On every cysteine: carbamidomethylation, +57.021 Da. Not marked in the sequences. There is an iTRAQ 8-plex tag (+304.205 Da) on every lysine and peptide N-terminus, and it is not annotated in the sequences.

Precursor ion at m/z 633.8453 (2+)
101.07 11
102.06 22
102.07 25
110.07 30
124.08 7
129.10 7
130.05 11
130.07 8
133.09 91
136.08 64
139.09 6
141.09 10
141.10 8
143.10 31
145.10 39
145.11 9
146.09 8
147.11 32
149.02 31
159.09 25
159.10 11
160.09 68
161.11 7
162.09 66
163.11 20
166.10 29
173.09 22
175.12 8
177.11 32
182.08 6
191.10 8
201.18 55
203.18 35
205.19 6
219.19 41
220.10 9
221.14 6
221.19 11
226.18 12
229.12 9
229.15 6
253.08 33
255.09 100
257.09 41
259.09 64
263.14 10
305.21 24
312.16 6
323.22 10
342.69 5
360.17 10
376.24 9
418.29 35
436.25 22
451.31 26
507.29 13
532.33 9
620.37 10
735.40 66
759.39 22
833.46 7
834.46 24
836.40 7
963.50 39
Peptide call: MALDVEIAT - 0.90
Modifications: only the fixed ones; Chemical formula: C48[13C]7H95N12[15N]O18S; Mass error: -6.6 ppm; Explained intensity: 16%; Bond coverage: 7 of 8; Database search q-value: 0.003; Peptide ends: one end was not made by the enzyme; Order not fixed by the main ion series: A8-T9
Ions assigned: 191.10 [y2], 436.25 [b1], 507.29 [b2], 620.37 [b3], 735.40 [b4], 834.46 [b5], 963.50 [b6], 102.06 [y1-H2O], 173.09 [y2-H2O], 305.21 [intact tag]

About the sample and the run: Origin (species): Homo sapiens. Proteins were digested with trypsin. Spectra from Q Exactive.